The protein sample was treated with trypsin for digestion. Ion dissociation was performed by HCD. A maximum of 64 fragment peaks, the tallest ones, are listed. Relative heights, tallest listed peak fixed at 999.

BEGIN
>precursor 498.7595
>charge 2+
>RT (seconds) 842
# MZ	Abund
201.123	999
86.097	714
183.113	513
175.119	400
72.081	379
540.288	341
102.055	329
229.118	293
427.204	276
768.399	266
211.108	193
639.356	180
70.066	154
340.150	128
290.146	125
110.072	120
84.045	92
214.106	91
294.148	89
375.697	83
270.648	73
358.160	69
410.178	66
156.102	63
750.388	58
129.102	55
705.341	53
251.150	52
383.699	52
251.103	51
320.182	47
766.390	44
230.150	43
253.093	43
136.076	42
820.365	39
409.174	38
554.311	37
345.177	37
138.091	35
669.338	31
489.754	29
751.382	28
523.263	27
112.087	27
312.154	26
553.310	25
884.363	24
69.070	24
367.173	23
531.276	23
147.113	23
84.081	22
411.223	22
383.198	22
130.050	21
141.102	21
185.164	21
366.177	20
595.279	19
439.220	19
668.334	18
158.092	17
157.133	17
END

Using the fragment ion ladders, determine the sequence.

Precursor record: m/z 498.7595 | charge 2+ | neutral mass 995.504 Da.

y series, reading in from the C-terminus, initial value water plus a proton (19.018):
y1 175.119: +156.101 = R
y2 290.146: +115.027 = D
y3 427.204: +137.058 = H
y4 540.288: +113.084 = L/I
y5 639.356: +99.068 = V
y6 768.399: +129.043 = E
Interval from the last y ion to the full peptide (MH+): 228.11 = tentatively D + L/I, or E + V, or M + P, order unknown

The b series goes from the N-terminus, and its starting value is a proton (1.007):
b2 229.118: +228.111 = tentatively D + L/I, or E + V, or M + P, order unknown
b3 358.160: +129.042 = E

These steps get as far as [gap 228.111]EVLHDR, leaving the gaps open. L stands for leucine or isoleucine, which have the same mass.

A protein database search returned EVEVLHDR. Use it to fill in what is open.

Gap 228.111 -> EV (228.111)
Calculated mass 995.504 Da; observed 995.504 Da.

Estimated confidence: very high, 99%
Fragment assignments: imm(V) (72.081), imm(E-18) (84.045), imm(L/I) (86.097), a1 (102.055), imm(H) (110.072), imm(R-17) (112.087), y1-17 (158.092), y1 (175.119), a2 (201.123), b2-18 (211.108), b2 (229.118), int LH (251.150), int HD (253.093), y4^2 (270.648), y2 (290.146), y5^2 (320.182), b3-18 (340.150), b3 (358.160), int LHD (366.177), y6-18^2 (375.697), y3-17 (410.178), y3 (427.204), b4-18 (439.220), prec-18^2 (489.754), y4-17 (523.263), y4 (540.288), y5 (639.356), y6-18 (750.388), y6 (768.399)